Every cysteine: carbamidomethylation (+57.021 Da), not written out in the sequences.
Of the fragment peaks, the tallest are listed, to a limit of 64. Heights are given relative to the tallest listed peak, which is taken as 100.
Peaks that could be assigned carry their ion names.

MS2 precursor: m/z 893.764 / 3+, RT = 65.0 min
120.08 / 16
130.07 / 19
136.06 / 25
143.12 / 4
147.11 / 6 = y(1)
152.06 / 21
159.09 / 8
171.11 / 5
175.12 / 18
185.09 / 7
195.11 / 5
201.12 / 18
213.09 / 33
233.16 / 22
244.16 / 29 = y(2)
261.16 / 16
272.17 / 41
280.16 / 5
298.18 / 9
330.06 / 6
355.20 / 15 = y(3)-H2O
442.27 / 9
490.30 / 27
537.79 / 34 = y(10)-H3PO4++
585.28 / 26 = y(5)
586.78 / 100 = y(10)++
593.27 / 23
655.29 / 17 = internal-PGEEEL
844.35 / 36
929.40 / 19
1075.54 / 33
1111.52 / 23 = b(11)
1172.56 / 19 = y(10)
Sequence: GTGLQPGEEELPDIAPPLVT[+79.9663]PDEPK
Certainty: 60%

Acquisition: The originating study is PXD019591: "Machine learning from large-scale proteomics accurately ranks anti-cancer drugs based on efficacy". The biological source of the sample is Homo sapiens. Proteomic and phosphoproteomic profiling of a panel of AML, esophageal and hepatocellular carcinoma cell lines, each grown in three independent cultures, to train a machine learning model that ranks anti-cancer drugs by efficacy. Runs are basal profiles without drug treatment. Sample conditions: material: cancer cell line. The digesting enzyme was trypsin. Analysis was carried out on Q Exactive Plus.